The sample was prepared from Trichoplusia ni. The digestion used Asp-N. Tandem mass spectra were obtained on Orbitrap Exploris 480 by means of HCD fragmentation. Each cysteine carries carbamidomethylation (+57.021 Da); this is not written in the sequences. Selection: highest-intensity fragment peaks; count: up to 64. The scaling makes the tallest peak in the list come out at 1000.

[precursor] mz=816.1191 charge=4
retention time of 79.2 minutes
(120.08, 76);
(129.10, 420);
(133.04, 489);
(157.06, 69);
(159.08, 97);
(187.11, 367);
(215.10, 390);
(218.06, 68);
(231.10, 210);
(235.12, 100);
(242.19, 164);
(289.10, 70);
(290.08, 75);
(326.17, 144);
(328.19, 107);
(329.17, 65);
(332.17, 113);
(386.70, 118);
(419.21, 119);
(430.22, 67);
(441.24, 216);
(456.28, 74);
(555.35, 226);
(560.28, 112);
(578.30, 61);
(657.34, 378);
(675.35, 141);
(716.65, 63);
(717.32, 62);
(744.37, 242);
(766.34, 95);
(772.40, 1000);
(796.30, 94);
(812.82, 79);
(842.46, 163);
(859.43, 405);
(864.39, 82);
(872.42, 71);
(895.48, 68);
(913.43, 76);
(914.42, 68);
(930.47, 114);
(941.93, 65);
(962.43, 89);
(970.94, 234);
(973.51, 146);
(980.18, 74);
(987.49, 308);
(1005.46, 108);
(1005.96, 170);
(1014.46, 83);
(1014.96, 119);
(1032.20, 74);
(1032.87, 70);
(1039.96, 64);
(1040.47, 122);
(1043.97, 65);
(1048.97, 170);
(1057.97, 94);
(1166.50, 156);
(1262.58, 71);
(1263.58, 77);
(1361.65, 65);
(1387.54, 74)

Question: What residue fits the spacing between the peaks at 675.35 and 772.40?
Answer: A gap of 97.05 fits proline (P), residue mass 97.05.

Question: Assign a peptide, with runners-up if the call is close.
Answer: {"DVLKVGTEMCEPLHSEDSSCGASPPHPLDP": "99%"}

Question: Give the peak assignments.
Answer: 231.10 is y2+; 441.24 is y4+; 578.30 is y5+; 675.35 is y6+; 772.40 is y7+; 386.70 is y7++; 859.43 is y8+; 430.22 is y8++; 930.47 is y9+; 987.49 is y10+; 215.10 is b2+; 328.19 is b3+; 456.28 is b4+; 555.35 is b5+; 842.46 is b8+; 973.51 is b9+; 1262.58 is b11+; 913.43 is b16++; 970.94 is b17++; 1014.46 is b18++; 1057.97 is b19++; 1166.50 is b21++; 326.17 is y3-H2O+; 560.28 is y5-H2O+; 657.34 is y6-H2O+; 329.17 is y6-H2O++; 962.43 is b17-NH3++; 1005.46 is b18-H2O++; 1048.97 is b19-H2O++; 187.11 is a2+; 159.08 is int(GT); 218.06 is int(CG); 235.12 is int(PH); 242.19 is int(LK); 289.10 is int(CGA); 290.08 is int(CE); 332.17 is int(PPH); 419.21 is int(SPPH); 133.04 is immonium C(cam); 1005.96 is b18-H2O++ M+1; 1014.96 is b18++ M+1; 1263.58 is b11+ M+1

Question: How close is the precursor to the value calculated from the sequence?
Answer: Expected m/z 816.1179; deviation +1.5 ppm.

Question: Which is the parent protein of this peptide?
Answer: non-specific serine/threonine protein kinase (LOC113507599, A0A7E5WZD4), residues 1797 to 1826.

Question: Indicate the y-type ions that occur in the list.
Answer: y2, y4, y5, y6, y7, y8, y9 and y10.

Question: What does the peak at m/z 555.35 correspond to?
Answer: The peak at m/z 555.35 comes from b5+, that is, the first 5 residues (DVLKV), charge 1+.